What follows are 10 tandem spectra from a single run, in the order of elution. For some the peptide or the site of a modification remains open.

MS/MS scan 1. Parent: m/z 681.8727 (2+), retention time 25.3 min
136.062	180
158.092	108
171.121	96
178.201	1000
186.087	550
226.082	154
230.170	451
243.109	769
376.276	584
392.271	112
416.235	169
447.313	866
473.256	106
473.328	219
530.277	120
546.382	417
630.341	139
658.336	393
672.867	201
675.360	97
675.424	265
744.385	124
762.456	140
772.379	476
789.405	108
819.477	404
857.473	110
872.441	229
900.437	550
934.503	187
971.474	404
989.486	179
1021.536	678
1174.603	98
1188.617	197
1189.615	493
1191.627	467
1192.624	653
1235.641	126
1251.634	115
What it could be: {"[+229.1629]-GEGGQNQSK[+229.1629]": 0.75, "other": 0.25}
Peak annotations:
m/z 230.170: intact tag
m/z 243.109: int(GGQ)
m/z 376.276: y1
m/z 416.235: b2
m/z 473.256: b3
m/z 530.277: b4
m/z 630.341: a5
m/z 658.336: b5
m/z 672.867: parent-H2O++
m/z 744.385: a6
m/z 772.379: b6
m/z 872.441: a7
m/z 900.437: b7

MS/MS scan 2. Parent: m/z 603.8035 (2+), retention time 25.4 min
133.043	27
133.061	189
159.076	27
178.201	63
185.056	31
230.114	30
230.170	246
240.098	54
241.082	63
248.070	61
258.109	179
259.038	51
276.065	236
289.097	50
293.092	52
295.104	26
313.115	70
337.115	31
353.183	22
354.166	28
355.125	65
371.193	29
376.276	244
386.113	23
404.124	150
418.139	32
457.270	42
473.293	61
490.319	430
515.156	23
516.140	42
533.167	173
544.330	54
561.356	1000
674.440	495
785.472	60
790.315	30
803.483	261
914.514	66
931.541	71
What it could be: {"DC[+57.0215]QEIANK[+229.1629]": 0.99}
Peak annotations:
m/z 133.043: imm(C(cam))
m/z 230.114: int(QE-CO)
m/z 230.170: intact tag
m/z 240.098: int(QE-H2O)
m/z 248.070: a2
m/z 258.109: int(QE)
m/z 276.065: b2
m/z 289.097: int(C[+57.0215]Q)
m/z 353.183: int(QEI-H2O)
m/z 371.193: int(QEI)
m/z 376.276: y1
m/z 386.113: b3-H2O
m/z 404.124: b3
m/z 418.139: int(C[+57.0215]QE)
m/z 457.270: y6-H2O++
m/z 473.293: y2-NH3
m/z 490.319: y2
m/z 515.156: b4-H2O
m/z 516.140: b4-NH3
m/z 533.167: b4
m/z 544.330: y3-NH3
m/z 561.356: y3
m/z 674.440: y4
m/z 785.472: y5-H2O
m/z 803.483: y5
m/z 914.514: y6-NH3
m/z 931.541: y6

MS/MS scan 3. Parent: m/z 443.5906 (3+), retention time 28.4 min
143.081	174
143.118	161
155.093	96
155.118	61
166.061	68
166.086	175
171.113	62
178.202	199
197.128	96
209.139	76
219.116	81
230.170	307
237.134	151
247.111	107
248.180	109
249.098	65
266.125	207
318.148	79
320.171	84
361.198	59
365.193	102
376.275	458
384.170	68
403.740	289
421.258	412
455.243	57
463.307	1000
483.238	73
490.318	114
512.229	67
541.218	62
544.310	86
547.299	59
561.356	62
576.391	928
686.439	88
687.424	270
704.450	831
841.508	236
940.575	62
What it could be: {"AAVM[+15.9949]VHQLSK[+229.1629]": 0.99}
Peak annotations:
m/z 143.081: b2
m/z 143.118: int(AV-CO)
m/z 171.113: int(AV)
m/z 209.139: int(VH-CO)
m/z 219.116: int(VM[+15.9949]-CO)
m/z 230.170: intact tag
m/z 237.134: int(VH)
m/z 247.111: int(VM[+15.9949])
m/z 266.125: int(HQ)
m/z 318.148: int(AVM[+15.9949])
m/z 365.193: int(VHQ)
m/z 376.275: y1
m/z 384.170: int(M[+15.9949]VH)
m/z 421.258: y5++
m/z 463.307: y2
m/z 483.238: int(VM[+15.9949]VH)
m/z 512.229: int(M[+15.9949]VHQ)
m/z 544.310: y7++
m/z 576.391: y3
m/z 686.439: y4-H2O
m/z 687.424: y4-NH3
m/z 704.450: y4
m/z 841.508: y5
m/z 940.575: y6

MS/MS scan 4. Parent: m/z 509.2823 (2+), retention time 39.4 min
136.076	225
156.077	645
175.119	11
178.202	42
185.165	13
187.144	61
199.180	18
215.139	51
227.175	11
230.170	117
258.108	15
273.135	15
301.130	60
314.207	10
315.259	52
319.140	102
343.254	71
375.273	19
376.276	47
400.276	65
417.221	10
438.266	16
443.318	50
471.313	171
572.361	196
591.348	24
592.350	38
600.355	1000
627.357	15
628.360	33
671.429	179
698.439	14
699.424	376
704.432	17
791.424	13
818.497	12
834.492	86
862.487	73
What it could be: {"[+229.1629]-IGAEVYH": 0.80, "[+229.1629]-LGAEVYH": 0.20}
I/L variants: identical fragment masses.
Peak annotations, assuming the first:
m/z 136.076: imm(Y)
m/z 156.077: y1
m/z 230.170: intact tag
m/z 258.108: int(GAE)
m/z 301.130: y2-H2O
m/z 315.259: a1
m/z 319.140: y2
m/z 343.254: b1
m/z 400.276: b2
m/z 443.318: a3
m/z 471.313: b3
m/z 572.361: a4
m/z 600.355: b4
m/z 671.429: a5
m/z 699.424: b5
m/z 834.492: a6
m/z 862.487: b6

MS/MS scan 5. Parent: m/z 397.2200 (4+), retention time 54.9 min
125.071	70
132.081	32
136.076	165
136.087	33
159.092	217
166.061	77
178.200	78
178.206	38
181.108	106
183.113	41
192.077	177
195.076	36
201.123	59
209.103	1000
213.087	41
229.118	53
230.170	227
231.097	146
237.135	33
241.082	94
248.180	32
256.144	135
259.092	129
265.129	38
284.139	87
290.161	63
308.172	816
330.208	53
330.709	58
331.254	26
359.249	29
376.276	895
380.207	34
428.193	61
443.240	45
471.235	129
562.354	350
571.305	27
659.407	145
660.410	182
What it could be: {"AHVYVEEVPWK[+229.1629]": 0.99}
Peak annotations:
m/z 136.076: imm(Y)
m/z 159.092: imm(W)
m/z 181.108: a2
m/z 201.123: int(VE-CO)
m/z 209.103: b2
m/z 229.118: int(VE)
m/z 230.170: intact tag
m/z 231.097: int(EE-CO)
m/z 237.135: int(HV)
m/z 241.082: int(EE-H2O)
m/z 256.144: int(PW-CO)
m/z 259.092: int(EE)
m/z 284.139: int(PW)
m/z 290.161: b3-H2O
m/z 308.172: b3
m/z 330.208: y3++
m/z 359.249: y1-NH3
m/z 376.276: y1
m/z 443.240: a4
m/z 471.235: b4
m/z 562.354: y2
m/z 659.407: y3

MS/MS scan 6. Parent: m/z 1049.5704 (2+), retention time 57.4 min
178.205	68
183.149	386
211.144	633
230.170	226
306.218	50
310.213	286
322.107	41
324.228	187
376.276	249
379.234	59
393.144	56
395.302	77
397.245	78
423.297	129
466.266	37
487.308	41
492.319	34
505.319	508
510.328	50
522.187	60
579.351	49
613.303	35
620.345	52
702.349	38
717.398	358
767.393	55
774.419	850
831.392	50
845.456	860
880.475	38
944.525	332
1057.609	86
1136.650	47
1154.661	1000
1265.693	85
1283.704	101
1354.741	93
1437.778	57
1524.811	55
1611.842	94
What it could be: {"IPIVSSM[+15.9949]AEPLVAGPDEK[+229.1629]": 0.99}
Peak annotations:
m/z 183.149: a2
m/z 211.144: b2
m/z 230.170: intact tag
m/z 306.218: b3-H2O
m/z 310.213: int(PIV)
m/z 322.107: int(SSM[+15.9949])
m/z 324.228: b3
m/z 376.276: y1
m/z 393.144: int(SSM[+15.9949]A)
m/z 395.302: a4
m/z 397.245: int(PIVS)
m/z 423.297: b4
m/z 487.308: y2-H2O
m/z 492.319: b5-H2O
m/z 505.319: y2
m/z 510.328: b5
m/z 579.351: b6-H2O
m/z 620.345: y3
m/z 717.398: y4
m/z 774.419: y5
m/z 845.456: y6
m/z 880.475: b9-CH4SO
m/z 944.525: y7
m/z 1057.609: y8
m/z 1136.650: y9-H2O
m/z 1154.661: y9
m/z 1265.693: y10-H2O
m/z 1283.704: y10
m/z 1354.741: y11
m/z 1437.778: y12-CH4SO
m/z 1524.811: y13-CH4SO
m/z 1611.842: y14-CH4SO

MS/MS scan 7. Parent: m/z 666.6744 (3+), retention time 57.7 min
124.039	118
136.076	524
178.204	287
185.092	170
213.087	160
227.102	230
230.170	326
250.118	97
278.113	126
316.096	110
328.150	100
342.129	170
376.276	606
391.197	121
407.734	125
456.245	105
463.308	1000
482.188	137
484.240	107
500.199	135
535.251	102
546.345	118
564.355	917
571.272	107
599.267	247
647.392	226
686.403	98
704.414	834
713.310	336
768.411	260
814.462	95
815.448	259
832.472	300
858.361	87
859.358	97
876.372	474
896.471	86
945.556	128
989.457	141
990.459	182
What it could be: {"DPETGVNYLIQGM[+15.9949]TSK[+229.1629]": 0.99}
Peak annotations:
m/z 136.076: imm(Y)
m/z 185.092: a2
m/z 213.087: b2
m/z 227.102: int(PE)
m/z 230.170: intact tag
m/z 250.118: int(NY-CO)
m/z 278.113: int(NY)
m/z 328.150: int(PET)
m/z 342.129: b3
m/z 376.276: y1
m/z 391.197: int(NYL)
m/z 463.308: y2
m/z 482.188: b5-H2O
m/z 484.240: int(PETGV)
m/z 500.199: b5
m/z 546.345: y3-H2O
m/z 564.355: y3
m/z 571.272: a6
m/z 599.267: b6
m/z 647.392: y4-CH4SO
m/z 704.414: y5-CH4SO
m/z 713.310: b7
m/z 768.411: y5
m/z 832.472: y6-CH4SO
m/z 858.361: b8-H2O
m/z 876.372: b8
m/z 896.471: y6
m/z 945.556: y7-CH4SO
m/z 989.457: b9

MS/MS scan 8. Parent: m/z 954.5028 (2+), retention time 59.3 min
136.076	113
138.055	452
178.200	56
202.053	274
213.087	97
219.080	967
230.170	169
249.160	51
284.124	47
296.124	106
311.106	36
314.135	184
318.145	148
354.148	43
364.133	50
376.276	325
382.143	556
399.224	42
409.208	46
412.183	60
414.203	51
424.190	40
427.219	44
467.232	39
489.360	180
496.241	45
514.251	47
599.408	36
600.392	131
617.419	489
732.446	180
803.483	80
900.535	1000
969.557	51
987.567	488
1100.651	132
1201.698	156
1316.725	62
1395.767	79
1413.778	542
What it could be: {"AM[+15.9949]YLPDTLSPADQLK[+229.1629]": 0.99}
Peak annotations:
m/z 136.076: imm(Y)
m/z 213.087: int(PD)
m/z 219.080: b2
m/z 230.170: intact tag
m/z 284.124: int(PAD)
m/z 296.124: int(PDT-H2O)
m/z 311.106: int(M[+15.9949]Y)
m/z 314.135: int(PDT)
m/z 318.145: b3-CH4SO
m/z 354.148: a3
m/z 364.133: b3-H2O
m/z 376.276: y1
m/z 382.143: b3
m/z 399.224: int(TLSP)
m/z 412.183: int(PADQ)
m/z 424.190: int(M[+15.9949]YL)
m/z 427.219: int(LPDT)
m/z 489.360: y2
m/z 514.251: int(PDTLS)
m/z 599.408: y3-H2O
m/z 600.392: y3-NH3
m/z 617.419: y3
m/z 732.446: y4
m/z 803.483: y5
m/z 900.535: y6
m/z 969.557: y7-H2O
m/z 987.567: y7
m/z 1100.651: y8
m/z 1201.698: y9
m/z 1316.725: y10
m/z 1395.767: y11-H2O
m/z 1413.778: y11

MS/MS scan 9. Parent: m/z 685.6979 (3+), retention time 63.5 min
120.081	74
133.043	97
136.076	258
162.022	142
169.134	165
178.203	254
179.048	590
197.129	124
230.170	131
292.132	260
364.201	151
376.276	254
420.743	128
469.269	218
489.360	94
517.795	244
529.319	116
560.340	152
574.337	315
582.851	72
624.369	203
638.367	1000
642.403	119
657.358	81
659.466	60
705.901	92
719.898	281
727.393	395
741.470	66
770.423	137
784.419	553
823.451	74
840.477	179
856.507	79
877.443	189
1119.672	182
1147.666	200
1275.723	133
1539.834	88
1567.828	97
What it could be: {"[+229.1629]-ERPDLPPIQYEPVLC[+57.0215]": 0.99}
Peak annotations:
m/z 133.043: imm(C(cam))
m/z 136.076: imm(Y)
m/z 169.134: int(PV-CO)
m/z 179.048: y1
m/z 197.129: int(PV)
m/z 230.170: intact tag
m/z 292.132: y2
m/z 364.201: b4++
m/z 420.743: b5++
m/z 469.269: b6++
m/z 517.795: b7++
m/z 574.337: b8++
m/z 638.367: b9++
m/z 719.898: b10++
m/z 727.393: b4
m/z 784.419: b11++
m/z 823.451: b5-NH3
m/z 840.477: b5
m/z 1119.672: a8
m/z 1147.666: b8
m/z 1275.723: b9
m/z 1539.834: a11
m/z 1567.828: b11

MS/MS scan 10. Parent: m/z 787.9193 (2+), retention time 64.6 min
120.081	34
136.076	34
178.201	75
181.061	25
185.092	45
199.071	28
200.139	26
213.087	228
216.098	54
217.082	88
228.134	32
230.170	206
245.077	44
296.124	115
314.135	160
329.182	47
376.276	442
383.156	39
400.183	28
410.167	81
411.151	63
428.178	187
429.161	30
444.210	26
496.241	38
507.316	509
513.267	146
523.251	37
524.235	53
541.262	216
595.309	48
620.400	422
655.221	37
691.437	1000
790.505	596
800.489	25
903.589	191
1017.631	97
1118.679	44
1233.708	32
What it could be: {"DEPDTNLVALMK[+229.1629]": 0.99}
Peak annotations:
m/z 185.092: int(PD-CO)
m/z 200.139: int(NL-CO)
m/z 213.087: int(PD)
m/z 216.098: int(TN)
m/z 217.082: a2
m/z 228.134: int(NL)
m/z 230.170: intact tag
m/z 245.077: b2
m/z 314.135: a3
m/z 329.182: int(TNL)
m/z 376.276: y1
m/z 428.178: int(PDTN)
m/z 444.210: int(DTNL)
m/z 507.316: y2
m/z 541.262: int(PDTNL)
m/z 620.400: y3
m/z 655.221: b6-NH3
m/z 691.437: y4
m/z 790.505: y5
m/z 903.589: y6
m/z 1017.631: y7
m/z 1118.679: y8
m/z 1233.708: y9

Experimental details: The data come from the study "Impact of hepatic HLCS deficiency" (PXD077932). Sample organism: Mus musculus. Sample conditions: run type: fraction series; material: liver; genotype: Hlcs floxed; time: 24 h fasted; tmt mix: eGFP-injected control and iCre-injected Hlcs liver knockout; fraction: 17. Enzyme used for proteolysis: trypsin. Instrument = Orbitrap Fusion Lumos; fragmentation = HCD.